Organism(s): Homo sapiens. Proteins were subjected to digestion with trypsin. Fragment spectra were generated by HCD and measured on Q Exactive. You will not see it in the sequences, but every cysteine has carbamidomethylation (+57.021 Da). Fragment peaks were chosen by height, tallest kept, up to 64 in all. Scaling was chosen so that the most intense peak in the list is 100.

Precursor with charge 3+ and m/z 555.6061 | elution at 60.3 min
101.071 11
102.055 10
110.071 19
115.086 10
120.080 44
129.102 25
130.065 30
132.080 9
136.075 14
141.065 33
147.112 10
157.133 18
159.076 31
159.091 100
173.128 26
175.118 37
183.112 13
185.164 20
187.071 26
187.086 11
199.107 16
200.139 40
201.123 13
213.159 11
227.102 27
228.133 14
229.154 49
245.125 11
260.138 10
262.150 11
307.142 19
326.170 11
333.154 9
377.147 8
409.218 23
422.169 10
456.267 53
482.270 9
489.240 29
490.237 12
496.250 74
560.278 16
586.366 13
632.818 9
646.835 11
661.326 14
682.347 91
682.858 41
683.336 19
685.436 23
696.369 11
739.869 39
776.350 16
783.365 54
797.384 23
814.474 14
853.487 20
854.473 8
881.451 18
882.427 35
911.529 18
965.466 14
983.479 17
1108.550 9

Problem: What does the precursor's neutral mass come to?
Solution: Neutral mass = 3 × (m/z − 1.00728) = 1663.796 Da.

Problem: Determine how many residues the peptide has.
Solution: The peptide has 14 residues.

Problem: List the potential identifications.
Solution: ADDVRPEVTWSFSR (99%)

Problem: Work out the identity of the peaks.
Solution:
imm(E)	102.06
imm(F)	120.08
a2	159.08
imm(W)	159.09
int VT-CO	173.13
y1	175.12
int VT-H2O	183.11
b2	187.07
int PE-CO	199.11
int VT	201.12
int PE	227.10
y2-NH3	245.13
y2	262.15
int PEV	326.17
y5-NH3^2+	333.15
y3	409.22
int VRPE	482.27
y4	496.25
y10^2+	632.82
y12^2+	739.87
b7	783.37
y13^2+	797.38
b8	882.43
b9-H2O	965.47
b9	983.48

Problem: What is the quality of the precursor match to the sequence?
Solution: The m/z should be 555.6058 in theory, so the error is +0.6 ppm.

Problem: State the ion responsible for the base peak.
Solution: The peak at m/z 159.091 is imm(W): the immonium ion of tryptophan.

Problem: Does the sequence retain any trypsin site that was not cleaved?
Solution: Missed cleavages: none.